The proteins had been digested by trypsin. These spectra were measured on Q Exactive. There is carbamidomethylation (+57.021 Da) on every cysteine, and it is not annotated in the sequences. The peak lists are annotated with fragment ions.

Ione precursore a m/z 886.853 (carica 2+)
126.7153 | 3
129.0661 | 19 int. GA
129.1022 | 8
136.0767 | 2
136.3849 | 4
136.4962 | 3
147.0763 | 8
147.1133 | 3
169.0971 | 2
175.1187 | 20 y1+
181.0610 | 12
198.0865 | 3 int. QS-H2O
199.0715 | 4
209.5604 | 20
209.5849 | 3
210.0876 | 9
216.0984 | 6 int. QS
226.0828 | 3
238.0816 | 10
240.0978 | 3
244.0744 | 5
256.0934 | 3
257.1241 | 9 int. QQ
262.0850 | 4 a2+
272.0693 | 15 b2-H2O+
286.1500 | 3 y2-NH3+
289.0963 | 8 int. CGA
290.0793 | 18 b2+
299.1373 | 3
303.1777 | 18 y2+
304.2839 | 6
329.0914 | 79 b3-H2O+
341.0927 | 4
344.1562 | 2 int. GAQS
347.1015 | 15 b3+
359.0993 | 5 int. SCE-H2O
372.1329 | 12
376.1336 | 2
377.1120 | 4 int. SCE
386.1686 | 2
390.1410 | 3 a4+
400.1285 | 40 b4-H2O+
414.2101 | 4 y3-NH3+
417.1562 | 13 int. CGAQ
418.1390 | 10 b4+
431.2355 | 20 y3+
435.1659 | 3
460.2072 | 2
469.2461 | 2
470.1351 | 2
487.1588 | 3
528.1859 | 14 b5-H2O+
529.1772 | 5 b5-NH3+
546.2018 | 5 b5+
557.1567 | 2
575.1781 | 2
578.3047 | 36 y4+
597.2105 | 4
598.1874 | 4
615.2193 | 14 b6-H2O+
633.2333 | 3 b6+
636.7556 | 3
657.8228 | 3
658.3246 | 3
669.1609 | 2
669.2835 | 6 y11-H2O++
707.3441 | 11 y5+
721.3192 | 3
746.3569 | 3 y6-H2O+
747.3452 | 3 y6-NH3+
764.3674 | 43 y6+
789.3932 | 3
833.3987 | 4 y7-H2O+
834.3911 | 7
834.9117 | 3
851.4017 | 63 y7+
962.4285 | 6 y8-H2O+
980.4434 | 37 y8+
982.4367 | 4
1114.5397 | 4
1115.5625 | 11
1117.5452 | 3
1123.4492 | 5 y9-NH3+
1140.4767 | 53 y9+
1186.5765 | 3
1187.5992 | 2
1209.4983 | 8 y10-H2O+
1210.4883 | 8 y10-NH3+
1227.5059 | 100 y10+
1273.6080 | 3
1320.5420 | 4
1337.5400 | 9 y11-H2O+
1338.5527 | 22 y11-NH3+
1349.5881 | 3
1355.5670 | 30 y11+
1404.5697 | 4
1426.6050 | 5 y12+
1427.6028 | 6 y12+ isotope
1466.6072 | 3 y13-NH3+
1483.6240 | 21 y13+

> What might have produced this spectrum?
ECGAQSCESGEFQQR (0.99)

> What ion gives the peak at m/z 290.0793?
mz=290.0793; ion=b2+; description=the first 2 residues (EC), charge 1+

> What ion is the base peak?
The ion observed at m/z 1227.5059 is y10+. It represents the last 10 residues (SCESGEFQQR), charge 1+.

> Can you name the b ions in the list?
b2, b3, b4, b5 and b6.